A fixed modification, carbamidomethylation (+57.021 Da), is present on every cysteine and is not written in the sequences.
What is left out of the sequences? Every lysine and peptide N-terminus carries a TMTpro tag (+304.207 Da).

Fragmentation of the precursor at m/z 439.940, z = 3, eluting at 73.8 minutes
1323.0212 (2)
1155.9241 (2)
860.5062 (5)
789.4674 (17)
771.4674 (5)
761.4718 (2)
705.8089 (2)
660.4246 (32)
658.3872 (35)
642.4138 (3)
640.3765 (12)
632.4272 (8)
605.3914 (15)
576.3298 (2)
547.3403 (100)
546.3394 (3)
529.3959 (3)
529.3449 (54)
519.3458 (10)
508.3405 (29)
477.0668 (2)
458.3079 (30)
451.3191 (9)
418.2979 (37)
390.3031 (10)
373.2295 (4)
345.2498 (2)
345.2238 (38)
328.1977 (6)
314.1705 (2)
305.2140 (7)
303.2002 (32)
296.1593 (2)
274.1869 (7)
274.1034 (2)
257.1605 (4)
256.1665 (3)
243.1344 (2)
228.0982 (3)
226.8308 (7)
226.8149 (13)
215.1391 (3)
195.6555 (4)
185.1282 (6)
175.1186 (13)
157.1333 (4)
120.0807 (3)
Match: IEIEAIAVR
ID confidence: likely, 65%
Close rivals: LEIEAIAVR (unlikely, 35%)
I/L variants: identical fragment masses.
Precursor neutral mass: 1316.798 Da
Peak labels for the leading candidate:
1323.0212 (2) (?)
1155.9241 (2) (?)
860.5062 (5) (b5)
789.4674 (17) (b4)
771.4674 (5) (y7)
761.4718 (2) (a4)
705.8089 (2) (?)
660.4246 (32) (b3)
658.3872 (35) (y6)
642.4138 (3) (b3-H2O)
640.3765 (12) (y6-H2O)
632.4272 (8) (a3)
605.3914 (15) (?)
576.3298 (2) (?)
547.3403 (100) (b2)
546.3394 (3) (?)
529.3959 (3) (?)
529.3449 (54) (y5)
519.3458 (10) (a2)
508.3405 (29) (?)
477.0668 (2) (?)
458.3079 (30) (y4)
451.3191 (9) (?)
418.2979 (37) (b1)
390.3031 (10) (a1)
373.2295 (4) (?)
345.2498 (2) (?)
345.2238 (38) (y3)
328.1977 (6) (y3-NH3)
314.1705 (2) (internal IEA)
305.2140 (7) (tag ion)
303.2002 (32) (?)
296.1593 (2) (internal IEA-H2O)
274.1869 (7) (y2)
274.1034 (2) (?)
257.1605 (4) (y2-NH3)
256.1665 (3) (internal AIA)
243.1344 (2) (internal EI)
228.0982 (3) (?)
226.8308 (7) (?)
226.8149 (13) (?)
215.1391 (3) (internal EI-CO)
195.6555 (4) (?)
185.1282 (6) (internal AI)
175.1186 (13) (y1)
157.1333 (4) (internal AI-CO)
120.0807 (3) (?)

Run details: The protease used was trypsin. Measured on Orbitrap Fusion Lumos.